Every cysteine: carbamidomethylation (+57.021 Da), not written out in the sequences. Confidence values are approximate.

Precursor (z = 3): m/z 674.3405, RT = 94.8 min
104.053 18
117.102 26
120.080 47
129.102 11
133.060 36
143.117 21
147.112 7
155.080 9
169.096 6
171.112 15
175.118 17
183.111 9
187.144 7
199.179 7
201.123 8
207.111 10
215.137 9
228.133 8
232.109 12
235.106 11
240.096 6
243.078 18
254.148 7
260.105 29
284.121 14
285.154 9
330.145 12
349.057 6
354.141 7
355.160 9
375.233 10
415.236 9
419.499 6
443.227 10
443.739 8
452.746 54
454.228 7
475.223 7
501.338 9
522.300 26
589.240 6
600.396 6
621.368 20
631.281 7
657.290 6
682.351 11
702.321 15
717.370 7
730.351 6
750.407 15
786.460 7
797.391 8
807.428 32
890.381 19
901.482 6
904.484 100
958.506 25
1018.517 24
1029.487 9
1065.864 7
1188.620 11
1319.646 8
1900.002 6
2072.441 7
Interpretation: VCPTMLMGLNPGEVFTVR
Confidence in the match: firm, 99%
Mods: only the fixed ones | Molecular formula: C88H145N23O25S3 | Precursor error: +2.6 ppm | Backbone bonds with an ion: 13 of 17 | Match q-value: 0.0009 | Protein: carbonic anhydrase (AXG93_1865s1160, A0A176WG83) | Residues: 189-206 | Observed mass: 2020.000 Da | Residues whose order the peaks leave open: V1-C2, P3-M5, T16-V17
Peak identities: 175.118 y1, 375.233 y3, 522.300 y4, 621.368 y5, 750.407 y6, 807.428 y7, 904.484 y8, 452.746 y8^2+, 1018.517 y9, 1188.620 y11, 1319.646 y12, 260.105 b2, 589.240 b5, 702.321 b6, 890.381 b8, 443.739 y8-18^2+, 232.109 a2, 143.117 int. GL-28, 155.080 int. PG, 171.112 int. GL, 183.111 int. TV-18, 201.123 int. TV, 228.133 int. LN, 284.121 int. PGE, 285.154 int. GLN, 330.145 int. PTM, 415.236 int. LMGL, 443.227 int. PTML, 104.053 imm(M), 120.080 imm(F)

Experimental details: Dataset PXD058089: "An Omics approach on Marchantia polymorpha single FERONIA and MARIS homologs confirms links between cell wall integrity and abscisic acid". The sample analysed here came from Marchantia polymorpha. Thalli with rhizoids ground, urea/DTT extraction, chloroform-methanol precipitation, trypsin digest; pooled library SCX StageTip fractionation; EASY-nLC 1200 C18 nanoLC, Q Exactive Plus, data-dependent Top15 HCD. Recorded for this sample: run type: fraction series; material: thallus with rhizoids; pooled conditions: Tak-1, Tak-2, Mpfer-1, Mpmri-1; extract: strong cation exchange fractionation; fraction: SCX fraction 5. Digestion protease: trypsin. The measurements used Q Exactive Plus as the mass spectrometer and HCD for fragmentation.